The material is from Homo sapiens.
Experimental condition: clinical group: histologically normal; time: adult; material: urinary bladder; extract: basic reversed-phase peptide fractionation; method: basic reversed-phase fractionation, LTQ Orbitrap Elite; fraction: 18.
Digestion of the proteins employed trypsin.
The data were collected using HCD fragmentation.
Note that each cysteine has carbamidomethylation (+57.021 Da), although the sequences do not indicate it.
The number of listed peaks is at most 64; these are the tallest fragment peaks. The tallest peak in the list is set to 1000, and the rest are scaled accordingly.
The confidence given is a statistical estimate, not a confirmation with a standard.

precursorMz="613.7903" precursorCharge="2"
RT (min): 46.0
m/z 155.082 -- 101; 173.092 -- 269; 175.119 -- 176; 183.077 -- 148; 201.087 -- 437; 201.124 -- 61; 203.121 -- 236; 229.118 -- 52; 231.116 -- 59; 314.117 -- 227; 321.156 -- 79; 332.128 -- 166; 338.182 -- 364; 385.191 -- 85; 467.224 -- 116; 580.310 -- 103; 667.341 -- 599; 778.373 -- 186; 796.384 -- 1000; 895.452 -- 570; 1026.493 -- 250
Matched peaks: 175.119 -> y1 +R; 338.182 -> y2 +Y; 467.224 -> y3 +E; 580.310 -> y4 +I; 667.341 -> y5 +S; 796.384 -> y6 +E; 895.452 -> y7 +V; 1026.493 -> y8 +M; 201.087 -> b2 +EA; 332.128 -> b3 +M; 321.156 -> y2-NH3; 778.373 -> y6-H2O; 183.077 -> b2-H2O; 314.117 -> b3-H2O; 173.092 -> a2; 201.124 -> internal-SI; 203.121 -> internal-MV-CO; 229.118 -> internal-VE; 231.116 -> internal-MV
Assignment: EAMVESIEYR
Match probability: 99%
PTMs: none | Formula: C52H83N13O19S | Backbone bonds with an ion: 8 of 9 | Protein's organism: Homo sapiens | Measured neutral mass: 1225.566 Da | Residues the ladder does not order: E1-A2